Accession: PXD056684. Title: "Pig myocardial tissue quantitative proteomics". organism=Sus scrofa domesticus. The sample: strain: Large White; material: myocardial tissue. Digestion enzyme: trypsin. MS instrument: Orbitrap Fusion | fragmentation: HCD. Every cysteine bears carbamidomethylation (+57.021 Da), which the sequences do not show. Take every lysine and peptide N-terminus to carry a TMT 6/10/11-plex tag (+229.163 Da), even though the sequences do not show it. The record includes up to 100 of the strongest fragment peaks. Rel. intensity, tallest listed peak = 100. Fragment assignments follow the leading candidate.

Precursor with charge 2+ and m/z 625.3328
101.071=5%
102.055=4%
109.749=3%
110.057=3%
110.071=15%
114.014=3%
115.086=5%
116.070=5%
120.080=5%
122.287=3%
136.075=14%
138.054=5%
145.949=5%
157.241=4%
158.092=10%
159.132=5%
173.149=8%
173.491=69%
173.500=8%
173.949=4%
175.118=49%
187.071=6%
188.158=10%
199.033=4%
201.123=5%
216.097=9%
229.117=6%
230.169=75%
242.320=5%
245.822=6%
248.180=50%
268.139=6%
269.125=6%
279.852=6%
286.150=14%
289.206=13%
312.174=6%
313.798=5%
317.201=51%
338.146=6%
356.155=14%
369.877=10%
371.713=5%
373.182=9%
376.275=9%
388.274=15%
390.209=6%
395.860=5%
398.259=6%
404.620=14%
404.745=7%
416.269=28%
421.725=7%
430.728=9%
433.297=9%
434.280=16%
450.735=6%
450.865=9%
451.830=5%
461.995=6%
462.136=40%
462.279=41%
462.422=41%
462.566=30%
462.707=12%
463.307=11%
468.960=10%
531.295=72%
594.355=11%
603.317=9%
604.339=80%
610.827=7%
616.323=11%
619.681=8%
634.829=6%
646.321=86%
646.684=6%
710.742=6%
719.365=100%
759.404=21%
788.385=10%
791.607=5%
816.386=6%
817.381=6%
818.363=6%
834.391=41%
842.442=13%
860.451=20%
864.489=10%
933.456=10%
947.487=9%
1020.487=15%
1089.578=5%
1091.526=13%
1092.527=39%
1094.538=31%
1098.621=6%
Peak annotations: 719.365 (y6), 646.321 (b4), 604.339 (y5), 230.169 (cleaved tag), 531.295 (b3), 317.201 (b1), 175.118 (y1), 834.391 (y7), 416.269 (b2), 759.404 (b5), 860.451 (b6), 388.274 (a2), 286.150 (y2-NH3), 842.442 (b6-H2O), 289.206 (a1), 616.323 (precursor-H2O^2), 158.092 (y1-NH3), 933.456 (y8), 373.182 (y3-NH3), 947.487 (b7), 216.097 (internal-SQ), 229.117 (internal-DL), 390.209 (y3), 816.386 (y7-H2O), 398.259 (b2-H2O), 201.123 (internal-DL-CO), 101.071 (imm Q)
Peptide call: SVN(deam)DLTSQR
Match confidence: confident, 99%
Formula: C48[13C]4H89N14[15N]O20
Theoretical neutral mass: 1248.6513 Da
Precursor error: -0.2 ppm
Bond coverage: 8 of 8
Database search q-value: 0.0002
Residues whose order the peaks leave open: none